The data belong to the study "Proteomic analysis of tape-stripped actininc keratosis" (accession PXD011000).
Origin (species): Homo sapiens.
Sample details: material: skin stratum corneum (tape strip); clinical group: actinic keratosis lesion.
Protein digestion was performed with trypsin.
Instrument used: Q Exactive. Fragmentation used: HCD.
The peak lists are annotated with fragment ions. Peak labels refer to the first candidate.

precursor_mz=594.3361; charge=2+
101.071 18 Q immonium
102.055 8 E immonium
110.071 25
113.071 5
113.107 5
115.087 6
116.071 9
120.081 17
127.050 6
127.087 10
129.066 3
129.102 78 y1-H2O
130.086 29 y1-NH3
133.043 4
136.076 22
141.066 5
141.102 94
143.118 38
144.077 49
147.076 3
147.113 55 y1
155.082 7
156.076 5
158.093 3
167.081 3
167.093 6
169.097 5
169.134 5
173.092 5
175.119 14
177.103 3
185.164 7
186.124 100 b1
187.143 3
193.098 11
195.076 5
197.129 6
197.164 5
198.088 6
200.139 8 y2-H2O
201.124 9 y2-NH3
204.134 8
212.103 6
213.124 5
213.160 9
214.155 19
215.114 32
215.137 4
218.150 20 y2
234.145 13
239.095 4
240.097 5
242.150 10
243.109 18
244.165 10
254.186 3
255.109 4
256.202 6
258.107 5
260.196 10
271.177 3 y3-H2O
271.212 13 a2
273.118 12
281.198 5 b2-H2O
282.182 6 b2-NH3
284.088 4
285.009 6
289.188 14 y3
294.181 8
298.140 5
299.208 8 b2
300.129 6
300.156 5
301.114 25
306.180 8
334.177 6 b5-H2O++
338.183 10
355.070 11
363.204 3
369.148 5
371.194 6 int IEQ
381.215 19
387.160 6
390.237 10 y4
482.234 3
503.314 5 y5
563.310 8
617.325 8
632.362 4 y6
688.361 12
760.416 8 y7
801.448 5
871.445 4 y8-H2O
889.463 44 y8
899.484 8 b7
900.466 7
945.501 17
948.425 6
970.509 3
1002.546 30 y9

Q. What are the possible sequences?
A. (cam)-KIEQELTAAK
Certainty: strong

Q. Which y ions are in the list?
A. y1, y2, y3, y4, y5, y6, y7, y8 and y9.

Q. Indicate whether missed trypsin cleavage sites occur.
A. The enzyme failed to cut after K1, giving a count of 1.